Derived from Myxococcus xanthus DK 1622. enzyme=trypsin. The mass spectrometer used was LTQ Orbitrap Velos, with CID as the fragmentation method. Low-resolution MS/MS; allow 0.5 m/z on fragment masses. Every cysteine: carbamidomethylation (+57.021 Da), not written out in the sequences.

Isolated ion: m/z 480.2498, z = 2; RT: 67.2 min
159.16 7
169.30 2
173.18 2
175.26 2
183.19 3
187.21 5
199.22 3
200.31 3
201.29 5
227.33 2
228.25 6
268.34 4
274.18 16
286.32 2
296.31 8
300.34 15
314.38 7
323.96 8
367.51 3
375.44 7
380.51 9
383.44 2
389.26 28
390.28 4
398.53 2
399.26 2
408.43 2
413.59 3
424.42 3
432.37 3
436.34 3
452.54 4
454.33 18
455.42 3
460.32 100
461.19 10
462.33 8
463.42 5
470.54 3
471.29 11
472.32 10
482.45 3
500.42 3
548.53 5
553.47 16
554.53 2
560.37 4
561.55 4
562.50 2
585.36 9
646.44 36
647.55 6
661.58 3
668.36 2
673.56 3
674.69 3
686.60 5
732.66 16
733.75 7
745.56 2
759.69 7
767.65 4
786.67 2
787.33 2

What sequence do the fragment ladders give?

Precursor record: m/z 480.2498 | charge 2+ | neutral mass 958.485 Da.

For the y series, read from the C-terminus and start from water plus a proton (19.018):
y1 175.26: +156.24 = R
y2 274.18: +98.92 = V
y3 389.26: +115.08 = D
y4 460.32: +71.06 = A
y5 646.44: +186.12 = W
MH+ exceeds the last y ion by 313.05, corresponding to a gap of unknown composition

With a proton (1.007) as the starting point, the b ladder from the N-terminus reads:
b2 201.29: +200.28 = a mass that would fit A + E, or L/I + S, or T + V
b3 314.38: +113.09 = L/I
b4 500.42: +186.04 = W

From these steps alone: [gap 200.28]LWADVR. I and L are not distinguished.

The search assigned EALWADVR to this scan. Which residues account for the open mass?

Gap 200.28 -> EA (200.080)
Calculated mass 958.487 Da; observed 958.485 Da.

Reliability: 99%
Marked peaks:
- 460.32: y4
- 646.44: y5
- 389.26: y3
- 553.47: b5-H2O
- 274.18: y2
- 471.29: precursor-H2O 2+
- 461.19: y4 M+1
- 380.51: y6 2+
- 296.31: b3-H2O
- 314.38: b3
- 159.16: W immonium
- 647.55: y5 M+1
- 201.29: b2
- 390.28: y3 M+1
- 500.42: b4
- 482.45: b4-H2O
- 183.19: b2-H2O
- 175.26: y1
- 173.18: a2
- 668.36: b6-H2O
- 286.32: a3
- 554.53: b5-H2O M+1